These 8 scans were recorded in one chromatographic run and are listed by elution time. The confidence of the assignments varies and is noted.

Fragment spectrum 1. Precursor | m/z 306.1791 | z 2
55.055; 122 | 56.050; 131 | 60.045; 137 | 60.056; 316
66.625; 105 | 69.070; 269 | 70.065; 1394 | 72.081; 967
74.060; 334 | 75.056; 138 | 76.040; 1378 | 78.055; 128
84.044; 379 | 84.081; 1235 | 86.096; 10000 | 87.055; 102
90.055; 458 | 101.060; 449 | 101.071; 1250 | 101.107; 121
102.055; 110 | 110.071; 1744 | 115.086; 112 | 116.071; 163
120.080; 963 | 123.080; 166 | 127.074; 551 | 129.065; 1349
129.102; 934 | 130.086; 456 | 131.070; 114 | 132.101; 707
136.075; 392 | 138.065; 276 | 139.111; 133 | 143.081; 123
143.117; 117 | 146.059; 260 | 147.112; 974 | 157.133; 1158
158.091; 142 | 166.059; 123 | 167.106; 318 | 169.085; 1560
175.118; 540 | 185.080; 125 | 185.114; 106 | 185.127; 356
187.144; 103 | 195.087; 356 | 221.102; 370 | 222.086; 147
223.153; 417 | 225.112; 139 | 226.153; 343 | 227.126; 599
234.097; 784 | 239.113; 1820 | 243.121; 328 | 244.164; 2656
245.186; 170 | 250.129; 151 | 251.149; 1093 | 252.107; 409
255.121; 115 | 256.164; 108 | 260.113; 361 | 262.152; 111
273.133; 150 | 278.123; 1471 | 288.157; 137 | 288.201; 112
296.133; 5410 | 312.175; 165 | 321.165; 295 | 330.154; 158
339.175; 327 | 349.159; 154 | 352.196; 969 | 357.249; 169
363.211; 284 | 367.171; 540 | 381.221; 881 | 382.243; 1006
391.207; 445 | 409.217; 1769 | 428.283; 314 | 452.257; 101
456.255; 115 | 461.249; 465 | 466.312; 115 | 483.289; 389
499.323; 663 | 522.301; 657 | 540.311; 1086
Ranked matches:
- AAGAPPK [favoured, 80%]
- another sequence or form [outside chance, 20%]
Neutral mass: 610.344 Da
What each peak is: 147.112 y_1, 244.164 y_2, 540.311 y_6, 143.081 b_2, 129.102 y_1-H2O, 130.086 y_1-NH3, 226.153 y_2-H2O, 452.257 y_5-NH3, 262.152 y_6-NH3 2+, 115.086 a_2, 70.065 imm. P, 84.081 imm. K-NH3, 101.107 imm. K

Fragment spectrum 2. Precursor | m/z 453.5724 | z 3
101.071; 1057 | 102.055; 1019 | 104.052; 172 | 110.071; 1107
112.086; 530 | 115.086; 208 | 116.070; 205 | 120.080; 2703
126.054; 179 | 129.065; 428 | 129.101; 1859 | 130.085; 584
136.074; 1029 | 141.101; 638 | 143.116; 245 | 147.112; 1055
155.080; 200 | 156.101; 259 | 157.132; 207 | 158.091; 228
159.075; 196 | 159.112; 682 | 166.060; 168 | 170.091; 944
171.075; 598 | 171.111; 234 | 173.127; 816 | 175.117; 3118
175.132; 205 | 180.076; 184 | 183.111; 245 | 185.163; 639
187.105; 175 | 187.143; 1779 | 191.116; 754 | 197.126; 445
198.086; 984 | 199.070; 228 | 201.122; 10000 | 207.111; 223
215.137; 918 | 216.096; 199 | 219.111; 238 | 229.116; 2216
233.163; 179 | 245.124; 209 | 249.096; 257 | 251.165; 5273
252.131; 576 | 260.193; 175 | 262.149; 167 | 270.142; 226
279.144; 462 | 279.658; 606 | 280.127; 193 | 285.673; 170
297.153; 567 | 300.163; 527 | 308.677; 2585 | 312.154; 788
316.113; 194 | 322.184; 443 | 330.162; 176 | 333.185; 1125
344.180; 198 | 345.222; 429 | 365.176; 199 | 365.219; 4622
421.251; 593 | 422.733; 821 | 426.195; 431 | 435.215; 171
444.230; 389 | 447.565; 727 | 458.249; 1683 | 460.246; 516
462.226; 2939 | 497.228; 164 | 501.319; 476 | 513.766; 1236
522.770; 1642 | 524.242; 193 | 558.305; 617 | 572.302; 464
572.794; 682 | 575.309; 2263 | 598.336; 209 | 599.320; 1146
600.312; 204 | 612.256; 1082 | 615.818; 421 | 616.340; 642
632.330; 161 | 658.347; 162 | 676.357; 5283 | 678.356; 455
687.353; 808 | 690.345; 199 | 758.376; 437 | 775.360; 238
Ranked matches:
- KSDGGVKPQSNNK [probable, 90%]
Modifications: none
Backbone bonds with an ion: 4 of 12
Taxon: Mus musculus
Neutral mass: 1357.695 Da
What each peak is: 147.112 y_1, 687.353 y_6, 344.180 y_6 2+, 572.302 y_11 2+, 615.818 y_12 2+, 130.085 y_1-NH3, 444.230 y_4-H2O

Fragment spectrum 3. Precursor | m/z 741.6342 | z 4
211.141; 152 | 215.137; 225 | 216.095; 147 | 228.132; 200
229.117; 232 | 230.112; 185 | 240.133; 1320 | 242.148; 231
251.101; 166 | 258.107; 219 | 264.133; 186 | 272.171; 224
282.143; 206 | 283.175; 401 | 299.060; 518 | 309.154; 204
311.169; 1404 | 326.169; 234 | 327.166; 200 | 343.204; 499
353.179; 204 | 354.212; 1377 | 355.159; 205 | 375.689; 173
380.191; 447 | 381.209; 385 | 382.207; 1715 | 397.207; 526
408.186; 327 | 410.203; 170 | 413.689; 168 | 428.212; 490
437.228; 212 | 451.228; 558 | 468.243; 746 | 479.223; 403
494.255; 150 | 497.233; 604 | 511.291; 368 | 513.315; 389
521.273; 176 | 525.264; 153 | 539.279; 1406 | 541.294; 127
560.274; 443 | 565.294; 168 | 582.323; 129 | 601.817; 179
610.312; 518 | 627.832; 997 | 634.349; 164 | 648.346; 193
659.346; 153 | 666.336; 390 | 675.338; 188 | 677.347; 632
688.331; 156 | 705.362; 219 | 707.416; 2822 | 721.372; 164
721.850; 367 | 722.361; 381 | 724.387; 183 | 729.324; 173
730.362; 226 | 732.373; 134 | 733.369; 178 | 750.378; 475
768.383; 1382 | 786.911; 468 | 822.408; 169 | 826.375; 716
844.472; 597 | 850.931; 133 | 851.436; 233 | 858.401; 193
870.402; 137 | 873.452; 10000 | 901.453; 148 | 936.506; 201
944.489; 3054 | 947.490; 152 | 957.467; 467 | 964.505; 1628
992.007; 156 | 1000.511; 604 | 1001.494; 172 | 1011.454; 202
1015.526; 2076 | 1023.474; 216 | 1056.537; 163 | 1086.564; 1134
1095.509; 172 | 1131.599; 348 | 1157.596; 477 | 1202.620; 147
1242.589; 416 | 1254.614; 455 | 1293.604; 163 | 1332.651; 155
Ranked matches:
- VPTQPTSGPVPTTQIQEASAEHPPAVAPR [secure, 99%]
Modifications: none
Backbone bonds with an ion: 14 of 28
Taxon: Mus musculus
Neutral mass: 2962.508 Da
What each peak is: 272.171 y_2, 343.204 y_3, 513.315 y_5, 707.416 y_7, 354.212 y_7 2+, 844.472 y_8, 1131.599 y_11, 1202.620 y_12, 601.817 y_12 2+, 666.336 y_13 2+, 730.362 y_14 2+, 786.911 y_15 2+, 850.931 y_16 2+, 901.453 y_17 2+, 1000.511 y_19 2+, 768.383 b_8, 964.505 b_10, 721.372 y_14-H2O 2+, 721.850 y_14-NH3 2+, 992.007 y_19-NH3 2+, 750.378 b_8-H2O, 947.490 b_10-NH3, 936.506 a_10, 230.112 internal-ASA, 242.148 internal-AVA, 309.154 internal-PTQ-H2O, 327.166 internal-PTQ, 428.212 internal-TQPT, 525.264 internal-PTQPT, 539.279 internal-PTSGPV, 541.294 internal-PTTQI, 851.436 y_16 2+ isotope

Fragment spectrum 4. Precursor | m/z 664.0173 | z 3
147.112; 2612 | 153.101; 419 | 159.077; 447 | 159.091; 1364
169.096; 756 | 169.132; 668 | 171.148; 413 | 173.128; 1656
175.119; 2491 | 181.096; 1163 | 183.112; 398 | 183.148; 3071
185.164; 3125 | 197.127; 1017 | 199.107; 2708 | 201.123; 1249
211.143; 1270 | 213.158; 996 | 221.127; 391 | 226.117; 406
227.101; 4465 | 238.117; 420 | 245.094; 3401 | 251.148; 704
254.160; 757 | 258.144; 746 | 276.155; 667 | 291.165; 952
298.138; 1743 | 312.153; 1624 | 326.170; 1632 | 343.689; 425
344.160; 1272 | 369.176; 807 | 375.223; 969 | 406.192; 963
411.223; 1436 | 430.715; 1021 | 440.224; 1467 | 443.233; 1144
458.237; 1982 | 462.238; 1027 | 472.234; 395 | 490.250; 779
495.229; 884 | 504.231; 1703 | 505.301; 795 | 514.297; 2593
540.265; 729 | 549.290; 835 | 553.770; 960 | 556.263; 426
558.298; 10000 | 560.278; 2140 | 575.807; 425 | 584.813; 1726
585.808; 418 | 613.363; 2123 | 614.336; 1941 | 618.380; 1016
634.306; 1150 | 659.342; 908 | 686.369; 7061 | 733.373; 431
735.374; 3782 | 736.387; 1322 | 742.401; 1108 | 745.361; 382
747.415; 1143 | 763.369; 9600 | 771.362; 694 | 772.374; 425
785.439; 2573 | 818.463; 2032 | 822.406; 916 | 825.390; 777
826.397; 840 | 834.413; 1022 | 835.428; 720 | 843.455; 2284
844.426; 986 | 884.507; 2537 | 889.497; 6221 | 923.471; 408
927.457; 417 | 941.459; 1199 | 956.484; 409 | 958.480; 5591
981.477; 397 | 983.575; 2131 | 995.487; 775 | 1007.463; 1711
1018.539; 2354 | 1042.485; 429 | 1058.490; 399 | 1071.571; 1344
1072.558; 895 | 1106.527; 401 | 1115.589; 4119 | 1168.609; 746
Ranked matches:
- RPEGPPEPM(ox)VVVPVDVEK [secure, 99%]
Modifications: oxidation on M9
Backbone bonds with an ion: 12 of 17
Taxon: Mus musculus
Neutral mass: 1989.030 Da
What each peak is: 147.112 y_1, 276.155 y_2, 375.223 y_3, 490.250 y_4, 686.369 y_6, 343.689 y_6 2+, 785.439 y_7, 884.507 y_8, 983.575 y_9, 614.336 y_11 2+, 254.160 b_2, 440.224 b_4, 763.369 b_7, 430.715 b_8 2+, 1007.463 b_9, 504.231 b_9 2+, 1106.527 b_10, 553.770 b_10 2+, 258.144 y_2-H2O, 745.361 b_7-H2O, 495.229 b_9-H2O 2+, 735.374 a_7, 312.153 internal-PVD, 411.223 internal-VPVD, 443.233 internal-PM(ox)VV, 540.265 internal-PVDVE
Further peaks fit a co-eluting peptide: LVPEAAEITASVK, charge 2, m/z 664.38; its peaks: 213.158 b_2, 618.380 y_6, 818.463 y_8, 889.497 y_9, 1018.539 y_10, 1115.589 y_11

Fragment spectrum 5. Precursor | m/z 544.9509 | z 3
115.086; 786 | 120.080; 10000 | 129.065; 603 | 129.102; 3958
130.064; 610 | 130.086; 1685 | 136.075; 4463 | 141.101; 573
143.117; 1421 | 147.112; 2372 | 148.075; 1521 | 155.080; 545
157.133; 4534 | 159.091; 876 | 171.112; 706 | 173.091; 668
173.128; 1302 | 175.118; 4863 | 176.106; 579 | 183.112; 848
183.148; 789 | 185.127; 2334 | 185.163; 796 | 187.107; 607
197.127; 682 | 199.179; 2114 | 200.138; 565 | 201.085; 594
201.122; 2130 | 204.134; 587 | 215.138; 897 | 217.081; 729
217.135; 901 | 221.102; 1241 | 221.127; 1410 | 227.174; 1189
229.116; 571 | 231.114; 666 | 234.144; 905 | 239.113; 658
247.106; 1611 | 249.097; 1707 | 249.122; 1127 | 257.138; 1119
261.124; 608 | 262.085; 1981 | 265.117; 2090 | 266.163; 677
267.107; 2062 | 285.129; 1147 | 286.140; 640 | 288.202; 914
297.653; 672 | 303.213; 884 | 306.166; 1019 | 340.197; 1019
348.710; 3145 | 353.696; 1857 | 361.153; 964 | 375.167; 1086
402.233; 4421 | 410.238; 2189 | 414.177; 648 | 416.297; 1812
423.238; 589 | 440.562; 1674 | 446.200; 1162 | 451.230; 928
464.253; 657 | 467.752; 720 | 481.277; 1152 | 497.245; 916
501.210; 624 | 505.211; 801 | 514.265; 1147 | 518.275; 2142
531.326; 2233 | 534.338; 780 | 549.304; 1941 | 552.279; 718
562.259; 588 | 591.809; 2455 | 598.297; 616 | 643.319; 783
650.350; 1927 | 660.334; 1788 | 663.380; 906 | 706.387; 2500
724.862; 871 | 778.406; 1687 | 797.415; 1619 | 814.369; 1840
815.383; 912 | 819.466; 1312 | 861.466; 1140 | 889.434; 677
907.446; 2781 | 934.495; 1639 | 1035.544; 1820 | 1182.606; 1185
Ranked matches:
- YSRSEVVLTFFER [probable, 85%]
- another sequence or form [outside chance, 15%]
Modifications: none
Backbone bonds with an ion: 4 of 12
Taxon: Mus musculus
Neutral mass: 1631.831 Da
What each peak is: 175.118 y_1, 451.230 y_3, 598.297 y_4, 934.495 b_8, 467.752 b_8 2+, 1035.544 b_9, 518.275 b_9 2+, 1182.606 b_10, 591.809 b_10 2+, 120.080 imm. F, 136.075 imm. Y

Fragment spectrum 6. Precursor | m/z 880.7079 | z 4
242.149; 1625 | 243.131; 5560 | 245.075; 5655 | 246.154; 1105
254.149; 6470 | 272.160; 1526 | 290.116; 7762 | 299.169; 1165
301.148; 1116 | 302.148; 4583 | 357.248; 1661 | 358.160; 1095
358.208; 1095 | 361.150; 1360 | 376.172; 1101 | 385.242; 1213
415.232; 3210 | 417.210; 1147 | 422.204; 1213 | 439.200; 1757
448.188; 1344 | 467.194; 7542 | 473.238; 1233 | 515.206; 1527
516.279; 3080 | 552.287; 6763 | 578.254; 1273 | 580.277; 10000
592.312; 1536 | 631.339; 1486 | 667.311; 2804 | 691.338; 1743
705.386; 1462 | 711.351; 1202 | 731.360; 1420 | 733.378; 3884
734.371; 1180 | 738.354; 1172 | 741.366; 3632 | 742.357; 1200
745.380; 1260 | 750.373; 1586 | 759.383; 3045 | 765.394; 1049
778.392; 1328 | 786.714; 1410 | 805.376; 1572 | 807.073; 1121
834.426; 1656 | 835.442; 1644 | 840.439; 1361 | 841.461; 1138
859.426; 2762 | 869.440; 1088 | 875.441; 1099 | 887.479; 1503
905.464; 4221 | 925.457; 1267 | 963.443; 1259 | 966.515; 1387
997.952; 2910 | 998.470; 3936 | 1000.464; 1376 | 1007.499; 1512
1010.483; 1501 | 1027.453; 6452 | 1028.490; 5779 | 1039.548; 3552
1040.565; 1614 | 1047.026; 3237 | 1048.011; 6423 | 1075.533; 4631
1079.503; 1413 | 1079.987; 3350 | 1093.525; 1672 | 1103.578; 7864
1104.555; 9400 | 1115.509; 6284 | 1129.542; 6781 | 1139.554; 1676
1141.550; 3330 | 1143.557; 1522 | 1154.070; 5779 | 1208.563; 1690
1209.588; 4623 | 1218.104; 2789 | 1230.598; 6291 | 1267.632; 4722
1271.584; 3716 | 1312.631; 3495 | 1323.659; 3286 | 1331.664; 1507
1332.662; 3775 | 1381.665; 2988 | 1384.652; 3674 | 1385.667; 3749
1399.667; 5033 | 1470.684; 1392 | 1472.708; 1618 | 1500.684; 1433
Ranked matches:
- LLTGSSEAVQVQVDNLQNLHDELEKQEGGLQK [probable, 90%]
Modifications: none
Backbone bonds with an ion: 11 of 31
Taxon: Mus musculus
Neutral mass: 3518.802 Da
What each peak is: 631.339 y_6, 887.479 y_8, 869.440 y_15 2+, 1047.026 y_18 2+, 1104.555 y_19 2+, 1154.070 y_20 2+, 1218.104 y_21 2+, 1267.632 y_22 2+, 1331.664 y_23 2+, 385.242 b_4, 759.383 b_8, 742.357 y_7-NH3, 1209.588 y_21-NH3 2+, 1472.708 y_26-NH3 2+, 741.366 b_8-H2O, 840.439 b_9-H2O, 357.248 a_4
Further peaks fit a co-eluting peptide: SMAASGNLGHTPFLDEL, charge 2, m/z 880.42; its peaks: 290.116 b_3, 361.150 b_4, 376.172 y_3, 1027.453 b_11, 1384.652 b_14, 1399.667 y_13

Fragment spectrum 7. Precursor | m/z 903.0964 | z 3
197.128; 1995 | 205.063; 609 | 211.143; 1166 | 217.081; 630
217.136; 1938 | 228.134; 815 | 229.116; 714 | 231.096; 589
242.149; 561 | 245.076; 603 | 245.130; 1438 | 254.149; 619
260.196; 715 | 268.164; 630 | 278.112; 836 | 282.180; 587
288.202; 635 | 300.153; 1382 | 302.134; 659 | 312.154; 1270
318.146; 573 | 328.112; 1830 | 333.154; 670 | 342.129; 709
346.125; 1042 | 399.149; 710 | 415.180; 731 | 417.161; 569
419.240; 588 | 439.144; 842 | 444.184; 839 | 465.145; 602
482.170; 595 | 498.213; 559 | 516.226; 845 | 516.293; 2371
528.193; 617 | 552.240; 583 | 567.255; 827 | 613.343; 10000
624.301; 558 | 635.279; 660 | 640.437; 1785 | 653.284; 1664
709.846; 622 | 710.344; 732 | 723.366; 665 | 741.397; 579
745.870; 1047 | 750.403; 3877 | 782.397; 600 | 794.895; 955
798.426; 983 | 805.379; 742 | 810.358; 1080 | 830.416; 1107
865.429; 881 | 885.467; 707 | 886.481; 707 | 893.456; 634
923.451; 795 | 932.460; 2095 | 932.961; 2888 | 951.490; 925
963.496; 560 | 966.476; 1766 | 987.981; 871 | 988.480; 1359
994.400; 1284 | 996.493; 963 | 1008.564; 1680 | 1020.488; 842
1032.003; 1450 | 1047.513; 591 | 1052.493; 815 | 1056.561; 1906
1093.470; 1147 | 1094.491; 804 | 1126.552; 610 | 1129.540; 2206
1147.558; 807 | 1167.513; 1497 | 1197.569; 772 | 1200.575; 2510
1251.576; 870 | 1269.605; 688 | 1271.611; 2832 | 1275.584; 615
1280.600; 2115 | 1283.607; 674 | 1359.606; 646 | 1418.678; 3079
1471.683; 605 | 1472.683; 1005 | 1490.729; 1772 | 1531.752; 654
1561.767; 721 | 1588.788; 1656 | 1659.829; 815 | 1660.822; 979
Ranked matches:
- AVEDTEAQGFAGLFAAYTDHPPPFR [secure, 99%]
Modifications: none
Backbone bonds with an ion: 19 of 24
Taxon: Mus musculus
Neutral mass: 2706.267 Da
What each peak is: 419.240 y_3, 516.293 y_4, 613.343 y_5, 750.403 y_6, 865.429 y_7, 966.476 y_8, 1129.540 y_9, 1200.575 y_10, 1271.611 y_11, 1418.678 y_12, 709.846 y_12 2+, 1531.752 y_13, 1588.788 y_14, 794.895 y_14 2+, 1659.829 y_15, 830.416 y_15 2+, 932.460 y_17 2+, 996.493 y_18 2+, 1032.003 y_19 2+, 300.153 b_3, 415.180 b_4, 516.226 b_5, 923.451 y_17-H2O 2+, 987.981 y_18-NH3 2+, 498.213 b_5-H2O, 242.149 internal-AGL, 302.134 internal-TEA, 328.112 internal-EDT-H2O, 333.154 internal-QGF, 346.125 internal-EDT, 417.161 internal-DTEA, 710.344 y_12 2+ isotope, 932.961 y_17 2+ isotope, 988.480 y_18-NH3 2+ isotope, 1660.822 y_15 isotope

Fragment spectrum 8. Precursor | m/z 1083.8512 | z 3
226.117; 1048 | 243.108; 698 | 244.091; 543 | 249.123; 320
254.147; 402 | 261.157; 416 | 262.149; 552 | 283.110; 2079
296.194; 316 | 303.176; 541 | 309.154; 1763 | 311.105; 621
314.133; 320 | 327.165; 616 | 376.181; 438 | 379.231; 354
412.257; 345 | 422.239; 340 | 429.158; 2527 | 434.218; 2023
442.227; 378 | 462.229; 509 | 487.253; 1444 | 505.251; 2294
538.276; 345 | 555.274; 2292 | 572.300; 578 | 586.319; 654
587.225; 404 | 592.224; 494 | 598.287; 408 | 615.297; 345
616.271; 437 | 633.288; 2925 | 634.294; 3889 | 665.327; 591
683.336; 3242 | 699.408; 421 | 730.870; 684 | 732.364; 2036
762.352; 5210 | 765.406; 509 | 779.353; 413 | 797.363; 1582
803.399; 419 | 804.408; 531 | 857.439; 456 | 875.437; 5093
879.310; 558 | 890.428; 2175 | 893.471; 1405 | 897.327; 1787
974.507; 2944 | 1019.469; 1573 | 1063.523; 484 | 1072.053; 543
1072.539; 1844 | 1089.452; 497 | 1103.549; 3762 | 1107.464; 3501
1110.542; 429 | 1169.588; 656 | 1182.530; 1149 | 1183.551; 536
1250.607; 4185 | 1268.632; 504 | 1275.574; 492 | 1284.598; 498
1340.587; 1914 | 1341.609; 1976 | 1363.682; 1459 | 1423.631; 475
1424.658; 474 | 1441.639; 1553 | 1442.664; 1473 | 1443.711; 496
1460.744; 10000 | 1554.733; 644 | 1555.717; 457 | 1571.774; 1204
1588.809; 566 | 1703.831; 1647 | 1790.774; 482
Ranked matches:
- M(ox)YPTDDSAPLPAGTLDQPLFEVIQEAMQR [secure, 99%]
Modifications: oxidation on M1
Backbone bonds with an ion: 16 of 28
Taxon: Mus musculus
Neutral mass: 3248.532 Da
What each peak is: 303.176 y_2, 434.218 y_3, 505.251 y_4, 634.294 y_5, 762.352 y_6, 875.437 y_7, 974.507 y_8, 1103.549 y_9, 1250.607 y_10, 1363.682 y_11, 1460.744 y_12, 730.870 y_12 2+, 1588.809 y_13, 1703.831 y_14, 1072.053 y_19 2+, 311.105 b_2, 897.327 b_8, 1107.464 b_10, 857.439 y_7-H2O, 1443.711 y_12-NH3, 1571.774 y_13-NH3, 1063.523 y_19-NH3 2+, 879.310 b_8-H2O, 1089.452 b_10-H2O, 283.110 a_2, 226.117 internal-QP, 244.091 internal-DQ, 261.157 internal-LF, 314.133 internal-PTD, 327.165 internal-PAGT, 379.231 internal-APLP, 429.158 internal-PTDD, 442.227 internal-IQEA, 487.253 internal-PLFE, 555.274 internal-PAGTLD, 586.319 internal-PLFEV, 587.225 internal-PTDDSA, 699.408 internal-PLFEVI

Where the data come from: The biological material was derived from Mus musculus. For digestion, trypsin was used. Spectra were recorded on Q Exactive using HCD fragmentation.